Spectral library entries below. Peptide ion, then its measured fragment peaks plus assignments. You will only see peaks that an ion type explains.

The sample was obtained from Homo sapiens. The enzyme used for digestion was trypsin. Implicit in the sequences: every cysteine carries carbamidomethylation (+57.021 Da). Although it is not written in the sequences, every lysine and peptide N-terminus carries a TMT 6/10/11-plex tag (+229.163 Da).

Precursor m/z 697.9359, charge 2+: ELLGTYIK
136.0759 , 12 immonium Y
230.1705 , 100 tag ion
331.2147 , 10 a1
359.2130 , 60 b1
376.2761 , 62 y1
444.2987 , 10 a2
472.2996 , 62 b2
489.3596 , 14 y2
585.3771 , 31 b3
642.3927 , 11 b4
652.4241 , 15 y3
743.4536 , 17 b5
810.4888 , 32 y5
906.5117 , 10 b6
923.5892 , 11 y6
Conf.: 99%

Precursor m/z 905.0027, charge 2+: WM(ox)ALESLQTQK
230.1700 , 100 tag ion
376.2749 , 29 y1
388.2537 , 35 a1
416.2503 , 30 b1
499.2852 , 11 b2-CH4SO
504.3337 , 12 y2
570.3248 , 14 b3-CH4SO
605.3862 , 13 y3
634.3240 , 9 b3
683.4118 , 14 b4-CH4SO
733.4413 , 13 y4
812.4500 , 23 b5-CH4SO
899.4830 , 11 b6-CH4SO
933.5530 , 28 y6
Conf.: 99%